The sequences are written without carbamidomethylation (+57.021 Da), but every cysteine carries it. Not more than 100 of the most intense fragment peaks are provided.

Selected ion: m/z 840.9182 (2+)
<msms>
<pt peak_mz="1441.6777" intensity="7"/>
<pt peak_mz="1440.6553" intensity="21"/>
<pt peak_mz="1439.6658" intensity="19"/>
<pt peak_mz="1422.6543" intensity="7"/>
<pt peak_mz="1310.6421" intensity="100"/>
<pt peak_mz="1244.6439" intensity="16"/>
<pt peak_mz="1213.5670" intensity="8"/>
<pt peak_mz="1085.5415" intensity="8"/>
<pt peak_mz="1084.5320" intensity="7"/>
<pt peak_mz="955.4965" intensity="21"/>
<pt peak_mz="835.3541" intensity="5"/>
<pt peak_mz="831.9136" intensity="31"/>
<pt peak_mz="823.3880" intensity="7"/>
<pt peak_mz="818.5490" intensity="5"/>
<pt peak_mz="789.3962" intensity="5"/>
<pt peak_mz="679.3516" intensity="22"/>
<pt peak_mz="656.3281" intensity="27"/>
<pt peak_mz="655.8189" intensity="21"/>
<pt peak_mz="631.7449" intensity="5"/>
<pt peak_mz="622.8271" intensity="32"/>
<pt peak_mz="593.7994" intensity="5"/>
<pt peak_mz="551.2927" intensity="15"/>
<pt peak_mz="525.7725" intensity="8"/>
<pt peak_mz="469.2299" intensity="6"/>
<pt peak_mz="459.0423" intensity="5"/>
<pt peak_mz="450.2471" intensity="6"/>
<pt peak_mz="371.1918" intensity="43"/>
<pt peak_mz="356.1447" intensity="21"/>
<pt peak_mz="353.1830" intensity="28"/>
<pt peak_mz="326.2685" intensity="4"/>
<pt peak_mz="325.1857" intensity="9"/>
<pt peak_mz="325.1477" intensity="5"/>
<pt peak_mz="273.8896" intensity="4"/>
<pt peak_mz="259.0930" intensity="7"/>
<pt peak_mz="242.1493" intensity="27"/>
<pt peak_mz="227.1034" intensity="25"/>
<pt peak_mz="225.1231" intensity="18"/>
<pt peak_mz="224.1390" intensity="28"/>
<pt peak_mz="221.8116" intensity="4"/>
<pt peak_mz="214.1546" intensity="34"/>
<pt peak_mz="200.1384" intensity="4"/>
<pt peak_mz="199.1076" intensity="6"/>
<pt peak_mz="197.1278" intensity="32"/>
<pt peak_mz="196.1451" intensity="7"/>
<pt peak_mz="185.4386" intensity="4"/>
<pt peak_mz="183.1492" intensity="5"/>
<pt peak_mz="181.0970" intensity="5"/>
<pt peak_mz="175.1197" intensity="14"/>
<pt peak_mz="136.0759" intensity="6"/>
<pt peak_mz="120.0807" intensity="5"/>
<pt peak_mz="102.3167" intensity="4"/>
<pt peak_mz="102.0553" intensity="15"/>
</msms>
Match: QLEPEELYQTFQR
Confidence: confident, 99%
Modifications: none; Molecular formula: C75H113N19O25; Monoisotopic mass: 1679.8155 Da; Precursor error: +3.8 ppm; Share of listed intensity explained: 70%; Bond coverage: 9 of 12; Protein: Elongation factor 2 (EEF2, P13639); Location: 168-180; Taxon: Homo sapiens; Neutral mass: 1679.822 Da
Interpreted peaks: {"175.1197": "y1 +R", "450.2471": "y3 +FQ", "551.2927": "y4 +T", "679.3516": "y5 +Q", "955.4965": "y7 +LY", "1084.5320": "y8 +E", "1213.5670": "y9 +E", "1310.6421": "y10 +P", "655.8189": "y10^2", "1439.6658": "y11 +E", "242.1493": "b2 +QL", "371.1918": "b3 +E", "1422.6543": "y11-NH3", "224.1390": "b2-H2O", "225.1231": "b2-NH3", "353.1830": "b3-H2O", "214.1546": "a2", "831.9136": "parent-H2O^2", "199.1076": "internal-EP-CO", "227.1034": "internal-EP", "259.0930": "internal-EE", "356.1447": "internal-EPE", "469.2299": "internal-LEPE", "102.0553": "Imm-E", "120.0807": "Imm-F", "136.0759": "Imm-Y", "1085.5415": "y8 isotope"}

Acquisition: Species: Homo sapiens. The sample: method: Q Exactive, LC-MS/MS. Acquired with HCD fragmentation.